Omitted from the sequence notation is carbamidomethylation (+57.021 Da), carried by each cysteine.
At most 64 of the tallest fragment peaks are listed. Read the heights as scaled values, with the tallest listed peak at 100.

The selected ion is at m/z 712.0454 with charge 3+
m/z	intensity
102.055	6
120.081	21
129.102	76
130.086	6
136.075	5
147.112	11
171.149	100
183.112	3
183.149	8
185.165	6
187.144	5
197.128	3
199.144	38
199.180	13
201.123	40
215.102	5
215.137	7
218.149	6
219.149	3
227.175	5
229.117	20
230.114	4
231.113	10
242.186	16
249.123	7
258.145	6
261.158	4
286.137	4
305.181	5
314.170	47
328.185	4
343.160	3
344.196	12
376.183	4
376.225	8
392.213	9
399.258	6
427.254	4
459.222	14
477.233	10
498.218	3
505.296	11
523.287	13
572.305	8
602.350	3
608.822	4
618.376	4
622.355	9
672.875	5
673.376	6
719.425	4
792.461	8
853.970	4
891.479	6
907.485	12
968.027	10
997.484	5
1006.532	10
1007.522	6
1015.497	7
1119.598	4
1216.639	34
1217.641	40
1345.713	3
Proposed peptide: LLGGTIDDTELVDGLVFTQK
Conf.: 90%
Runners-up: none found
PTMs: none | Error: -2.9 ppm | Share of listed intensity explained: 25% | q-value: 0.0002 | Protein match: T-complex protein 1 subunit delta (TRIADDRAFT_63418, B3SAB2) | Location: 205-224 | Residues whose order the peaks leave open: G3-E10, L11-V12, G14-L15, F17-Q19
Peak labels:
102.055	6	imm E
120.081	21	imm F
129.102	76	y(1)-18
130.086	6	y(1)-17
136.075	5	?
147.112	11	y(1)
171.149	100	?
183.112	3	?
183.149	8	?
185.165	6	?
187.144	5	?
197.128	3	?
199.144	38	?
199.180	13	a(2)
201.123	40	?
215.102	5	?
215.137	7	?
218.149	6	?
219.149	3	?
227.175	5	b(2)
229.117	20	?
230.114	4	?
231.113	10	?
242.186	16	?
249.123	7	?
258.145	6	y(2)-17
261.158	4	?
286.137	4	?
305.181	5	?
314.170	47	?
328.185	4	?
343.160	3	?
344.196	12	?
376.183	4	?
376.225	8	?
392.213	9	?
399.258	6	?
427.254	4	?
459.222	14	?
477.233	10	?
498.218	3	?
505.296	11	?
523.287	13	y(4)
572.305	8	?
602.350	3	?
608.822	4	?
618.376	4	?
622.355	9	y(5)
672.875	5	?
673.376	6	?
719.425	4	?
792.461	8	y(7)
853.970	4	?
891.479	6	?
907.485	12	y(8)
968.027	10	?
997.484	5	b(10)-18
1006.532	10	?
1007.522	6	?
1015.497	7	b(10)
1119.598	4	?
1216.639	34	?
1217.641	40	?
1345.713	3	?
Probably co-isolated: VVDIFTLKPIDGDTILSSAK, charge 3, m/z 711.40; its peaks: b(2) 199.144, y(2) 218.149, y(3) 305.181, b(3) 314.170, y(4) 392.213, b(4) 427.254, y(5) 505.296, y(7) 719.425, y(9) 891.479, y(12) 1216.639

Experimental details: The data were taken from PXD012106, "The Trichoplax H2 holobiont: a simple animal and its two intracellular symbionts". Species sampled: Trichoplax sp. H2. Experimental condition: material: whole animals. enzyme=trypsin. Instrument: Q Exactive, HCD.